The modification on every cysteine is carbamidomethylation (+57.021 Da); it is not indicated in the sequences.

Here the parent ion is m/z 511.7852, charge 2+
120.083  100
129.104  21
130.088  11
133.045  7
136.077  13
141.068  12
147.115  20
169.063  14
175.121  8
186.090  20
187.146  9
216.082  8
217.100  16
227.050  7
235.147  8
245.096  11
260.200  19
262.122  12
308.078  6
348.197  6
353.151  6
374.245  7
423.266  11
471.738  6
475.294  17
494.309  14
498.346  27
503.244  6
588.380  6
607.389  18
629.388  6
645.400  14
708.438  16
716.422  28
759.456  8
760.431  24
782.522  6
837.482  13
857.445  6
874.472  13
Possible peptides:
- ANETLAYLK	0.99
Formula: C46H75N11O15; Precursor error: +11.2 ppm; Backbone bonds with an ion: 7 of 8; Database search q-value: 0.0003; Precursor neutral mass: 1021.556 Da; Stretches of unproven order: A1-N2
Marked peaks: 129.104 y1-H2O, 186.090 b2, 147.115 y1, 260.200 y2, 607.389 y5, 708.438 y6, 494.309 y4, 169.063 b2-NH3, 837.482 y7, 136.077 imm. Y, 423.266 y3, 130.088 y1-NH3, 348.197 internal-LAY

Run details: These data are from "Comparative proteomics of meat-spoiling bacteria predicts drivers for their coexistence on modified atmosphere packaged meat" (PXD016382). Conditions of this sample: material: bacterial cells; medium: meat simulation medium; time: exponential growth phase. The digesting enzyme was trypsin. The instrument was Q Exactive HF-X, and the fragmentation method was HCD.